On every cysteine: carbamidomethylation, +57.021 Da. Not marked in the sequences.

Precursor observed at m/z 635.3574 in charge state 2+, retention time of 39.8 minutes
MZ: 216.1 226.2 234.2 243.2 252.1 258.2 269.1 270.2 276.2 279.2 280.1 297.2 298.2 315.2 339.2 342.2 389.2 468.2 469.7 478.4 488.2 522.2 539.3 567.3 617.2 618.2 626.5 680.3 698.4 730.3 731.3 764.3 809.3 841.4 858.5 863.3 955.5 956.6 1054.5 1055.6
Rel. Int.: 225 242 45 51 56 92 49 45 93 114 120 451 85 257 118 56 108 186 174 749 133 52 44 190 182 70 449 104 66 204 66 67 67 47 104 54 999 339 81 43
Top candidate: QSVPQLEVLEK (almost certain, 99%)
Modified residues: none
Calculated mass: 1268.6976 Da
Backbone bonds with an ion: 8 of 10
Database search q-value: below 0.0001
Protein: NDP-glycosyltransferase YjiC (yjiC, O34539)
Protein positions: 276-286
Observed mass: 1268.700 Da
Residues the ladder does not order: Q1-S2, E10-K11
Fragment assignments:
b2: 216.1
y2-H2O: 258.2
y2: 276.2
b3-H2O: 297.2
b3: 315.2
y3: 389.2
y8++: 478.4
y4: 488.2
b5-H2O: 522.2
y5: 617.2
y5 M+1: 618.2
precursor-H2O++: 626.5
y6: 730.3
y6 M+1: 731.3
b7-H2O: 764.3
y7-NH3: 841.4
y7: 858.5
b8-H2O: 863.3
y8: 955.5
y8 M+1: 956.6
y9: 1054.5
y9 M+1: 1055.6

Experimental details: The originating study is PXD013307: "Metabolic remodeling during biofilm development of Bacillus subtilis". Source organism: Bacillus subtilis subsp. subtilis NCIB 3610 = ATCC 6051 = DSM 10. Sample details: strain: NCIB 3610; material: pellicle biofilm cells; time: 28 h. Digestion of the proteins employed trypsin. Peptide fragmentation: HCD. Expect fragment mass errors of up to 0.5 m/z.